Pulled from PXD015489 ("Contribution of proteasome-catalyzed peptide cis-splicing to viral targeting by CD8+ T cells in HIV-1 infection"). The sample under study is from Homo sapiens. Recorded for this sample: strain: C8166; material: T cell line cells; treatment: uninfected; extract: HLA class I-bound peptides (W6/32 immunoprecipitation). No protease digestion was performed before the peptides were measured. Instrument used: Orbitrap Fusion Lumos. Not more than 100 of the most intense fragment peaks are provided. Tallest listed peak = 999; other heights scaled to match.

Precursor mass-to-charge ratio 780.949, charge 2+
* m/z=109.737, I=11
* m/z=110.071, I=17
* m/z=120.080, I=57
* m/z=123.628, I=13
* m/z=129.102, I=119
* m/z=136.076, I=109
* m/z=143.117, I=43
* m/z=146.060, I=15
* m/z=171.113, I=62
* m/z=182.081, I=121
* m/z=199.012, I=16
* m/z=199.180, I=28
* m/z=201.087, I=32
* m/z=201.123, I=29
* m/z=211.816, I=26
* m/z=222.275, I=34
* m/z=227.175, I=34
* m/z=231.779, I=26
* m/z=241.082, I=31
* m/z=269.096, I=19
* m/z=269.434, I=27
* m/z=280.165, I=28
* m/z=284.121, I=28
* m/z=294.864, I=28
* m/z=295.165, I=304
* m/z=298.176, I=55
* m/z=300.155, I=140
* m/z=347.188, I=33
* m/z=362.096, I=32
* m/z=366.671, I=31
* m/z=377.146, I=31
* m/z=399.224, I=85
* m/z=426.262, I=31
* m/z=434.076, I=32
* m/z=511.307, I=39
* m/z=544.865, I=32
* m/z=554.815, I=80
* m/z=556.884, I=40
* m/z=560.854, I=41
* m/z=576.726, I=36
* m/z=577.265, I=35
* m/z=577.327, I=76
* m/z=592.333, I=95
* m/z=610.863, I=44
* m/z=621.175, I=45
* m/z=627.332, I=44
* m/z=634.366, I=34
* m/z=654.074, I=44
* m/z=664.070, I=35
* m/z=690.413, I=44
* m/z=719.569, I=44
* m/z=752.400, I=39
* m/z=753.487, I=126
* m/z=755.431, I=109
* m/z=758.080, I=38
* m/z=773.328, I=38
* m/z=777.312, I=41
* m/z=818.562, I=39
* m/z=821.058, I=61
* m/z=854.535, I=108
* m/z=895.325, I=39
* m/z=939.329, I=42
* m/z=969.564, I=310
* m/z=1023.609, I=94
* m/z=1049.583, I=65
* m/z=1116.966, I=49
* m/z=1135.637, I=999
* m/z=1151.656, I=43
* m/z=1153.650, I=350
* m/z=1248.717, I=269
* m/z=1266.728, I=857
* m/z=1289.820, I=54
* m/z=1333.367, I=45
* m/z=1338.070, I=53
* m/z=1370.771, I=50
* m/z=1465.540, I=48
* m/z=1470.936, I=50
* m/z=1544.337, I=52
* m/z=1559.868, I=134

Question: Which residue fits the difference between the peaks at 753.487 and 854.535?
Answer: The step is 101.048; threonine (T) has residue mass 101.048 and matches it.

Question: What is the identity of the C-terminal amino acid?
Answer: Tyrosine, i.e. Y.

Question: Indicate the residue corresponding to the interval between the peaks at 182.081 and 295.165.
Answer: Subtraction gives 113.084, which matches the residue mass of leucine or isoleucine (L/I) (113.084).

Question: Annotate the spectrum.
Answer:
| m/z | ion |
|---|---|
| 182.081 | y1+ |
| 295.165 | y2+ |
| 592.333 | y5+ |
| 1049.583 | y9+ |
| 171.113 | b2+ |
| 300.155 | b3+ |
| 399.224 | b4+ |
| 753.487 | b7+ |
| 854.535 | b8+ |
| 969.564 | b9+ |
| 1153.650 | b11+ |
| 577.327 | b11++ |
| 1266.728 | b12+ |
| 690.413 | b13++ |
| 1135.637 | b11-H2O+ |
| 1248.717 | b12-H2O+ |
| 143.117 | a2+ |
| 199.180 | int. LL-CO |
| 201.087 | int. AE |
| 201.123 | int. SL |
| 227.175 | int. LL |
| 280.165 | int. PSL-H2O |
| 298.176 | int. PSL |
| 136.076 | immonium Y |

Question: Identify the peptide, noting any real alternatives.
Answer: VAEVIKLTDPSLLY (0.99)

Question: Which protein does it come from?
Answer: Exocyst complex component 3 (EXOC3, O60645), residues 662 to 675.

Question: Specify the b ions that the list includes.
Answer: b2, b3, b4, b7, b8, b9, b11, b12 and b13.